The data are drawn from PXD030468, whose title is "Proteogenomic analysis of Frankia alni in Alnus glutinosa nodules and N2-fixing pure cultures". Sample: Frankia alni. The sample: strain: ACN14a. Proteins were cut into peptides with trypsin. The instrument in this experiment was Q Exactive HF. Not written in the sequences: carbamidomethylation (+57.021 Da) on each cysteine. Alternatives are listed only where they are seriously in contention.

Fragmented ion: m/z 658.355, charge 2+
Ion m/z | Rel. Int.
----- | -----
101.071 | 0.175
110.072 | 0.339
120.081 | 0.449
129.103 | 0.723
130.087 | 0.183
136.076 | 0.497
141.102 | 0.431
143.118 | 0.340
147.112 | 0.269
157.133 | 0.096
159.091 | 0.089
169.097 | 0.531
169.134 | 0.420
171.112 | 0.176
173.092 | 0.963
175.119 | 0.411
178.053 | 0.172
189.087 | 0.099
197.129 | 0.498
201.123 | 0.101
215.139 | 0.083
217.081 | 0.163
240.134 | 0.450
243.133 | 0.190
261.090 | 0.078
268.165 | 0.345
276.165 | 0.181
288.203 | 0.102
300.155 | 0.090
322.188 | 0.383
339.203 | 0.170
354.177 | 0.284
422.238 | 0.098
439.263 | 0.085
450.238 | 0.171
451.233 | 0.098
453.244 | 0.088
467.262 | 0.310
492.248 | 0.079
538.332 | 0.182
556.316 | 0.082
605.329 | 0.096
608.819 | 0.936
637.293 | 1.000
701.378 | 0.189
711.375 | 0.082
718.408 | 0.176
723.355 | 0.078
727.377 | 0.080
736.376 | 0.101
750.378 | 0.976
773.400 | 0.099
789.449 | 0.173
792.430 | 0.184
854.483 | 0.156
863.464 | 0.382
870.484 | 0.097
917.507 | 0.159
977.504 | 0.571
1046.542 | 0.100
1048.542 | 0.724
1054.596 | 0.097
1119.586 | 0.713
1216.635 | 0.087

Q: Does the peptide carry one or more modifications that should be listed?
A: No, there is none to report.

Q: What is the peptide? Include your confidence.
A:
1. VPAANLIGEEFR, high, 99%

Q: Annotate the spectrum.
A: [(120.081, "Imm-F"), (141.102, "int. PA-CO"), (143.118, "int. IG-CO"), (169.097, "int. PA"), (169.134, "a2"), (171.112, "int. IG"), (175.119, "y1"), (197.129, "b2"), (240.134, "int. PAA"), (268.165, "b3"), (300.155, "int. IGE"), (322.188, "y2"), (339.203, "b4"), (354.177, "int. PAAN"), (451.233, "y3"), (453.244, "b5"), (467.262, "int. PAANL"), (608.819, "y11++"), (637.293, "y5"), (750.378, "y6"), (863.464, "y7"), (977.504, "y8"), (1048.542, "y9"), (1119.586, "y10"), (1216.635, "y11")]